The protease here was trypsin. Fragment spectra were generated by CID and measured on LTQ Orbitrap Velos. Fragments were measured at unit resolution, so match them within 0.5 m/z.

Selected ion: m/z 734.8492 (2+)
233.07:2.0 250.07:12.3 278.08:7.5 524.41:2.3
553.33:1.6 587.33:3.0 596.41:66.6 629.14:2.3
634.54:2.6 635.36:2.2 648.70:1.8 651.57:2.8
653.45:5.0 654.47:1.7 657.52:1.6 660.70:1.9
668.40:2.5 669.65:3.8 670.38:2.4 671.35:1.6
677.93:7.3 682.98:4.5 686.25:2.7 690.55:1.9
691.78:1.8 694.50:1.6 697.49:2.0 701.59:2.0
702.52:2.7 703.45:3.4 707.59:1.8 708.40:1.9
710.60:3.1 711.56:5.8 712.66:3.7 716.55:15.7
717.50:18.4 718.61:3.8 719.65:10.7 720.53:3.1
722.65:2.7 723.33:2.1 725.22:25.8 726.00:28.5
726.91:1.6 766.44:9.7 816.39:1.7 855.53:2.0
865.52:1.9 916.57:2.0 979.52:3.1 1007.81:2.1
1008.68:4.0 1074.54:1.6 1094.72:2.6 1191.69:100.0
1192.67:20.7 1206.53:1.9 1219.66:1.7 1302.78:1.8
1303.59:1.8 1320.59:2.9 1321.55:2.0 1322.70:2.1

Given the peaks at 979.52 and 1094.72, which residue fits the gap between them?
Difference 115.20, in line with aspartate (D) (residue mass 115.03).

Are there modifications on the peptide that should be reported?
Nope.

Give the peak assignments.
250.07: a2, 278.08: b2, 524.41: y4, 587.33: b5-NH3, 596.41: y10^2, 653.45: y5, 654.47: y5+i, 677.93: y11^2, 686.25: b6-NH3, 703.45: b6, 726.00: precursor-H2O^2, 766.44: y6, 979.52: y8, 1074.54: b9, 1094.72: y9, 1191.69: y10, 1192.67: y10+i, 1322.70: b11

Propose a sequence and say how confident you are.
NYPDNVIEEFTK
Confidence: very high

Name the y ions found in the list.
y4, y5, y6, y8, y9, y10 and y11.

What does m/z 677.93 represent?
m/z 677.93 represents y11^2, namely the last 11 residues (YPDNVIEEFTK), charge 2+.